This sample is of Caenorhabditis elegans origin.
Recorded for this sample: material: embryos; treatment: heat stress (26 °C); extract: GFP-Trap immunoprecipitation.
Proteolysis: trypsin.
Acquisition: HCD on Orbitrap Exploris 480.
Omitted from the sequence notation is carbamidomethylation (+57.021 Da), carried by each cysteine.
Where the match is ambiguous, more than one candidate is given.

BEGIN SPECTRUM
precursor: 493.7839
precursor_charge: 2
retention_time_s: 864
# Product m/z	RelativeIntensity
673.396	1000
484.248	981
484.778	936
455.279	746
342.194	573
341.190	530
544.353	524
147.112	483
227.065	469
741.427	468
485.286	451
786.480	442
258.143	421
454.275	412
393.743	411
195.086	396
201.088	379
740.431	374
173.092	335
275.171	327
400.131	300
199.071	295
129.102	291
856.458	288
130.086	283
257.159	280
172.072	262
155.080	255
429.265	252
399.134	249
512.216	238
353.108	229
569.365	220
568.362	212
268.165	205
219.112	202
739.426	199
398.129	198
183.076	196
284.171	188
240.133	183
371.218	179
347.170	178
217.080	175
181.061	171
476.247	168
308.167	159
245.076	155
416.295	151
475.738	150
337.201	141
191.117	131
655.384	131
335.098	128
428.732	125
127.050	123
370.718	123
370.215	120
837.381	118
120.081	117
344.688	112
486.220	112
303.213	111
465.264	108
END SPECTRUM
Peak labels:
- y1, 147.112
- y2, 303.213
- y3, 416.295
- y4, 544.353
- y5, 673.396
- y5++, 337.201
- y6, 786.480
- y6++, 393.743
- y7++, 429.265
- b2, 201.088
- y1-H2O, 129.102
- y1-NH3, 130.086
- y5-H2O, 655.384
- b2-H2O, 183.076
- a2, 173.092
- precursor-H2O++, 484.778
Sequence: EAIEQLRK, 99%
Mods: none; Elemental formula: C42H75N13O14; From protein: Uncharacterized protein (C08F8.3, S6FN37); Residues: 241-248; Protein's organism: Caenorhabditis elegans; Stretches of unproven order: none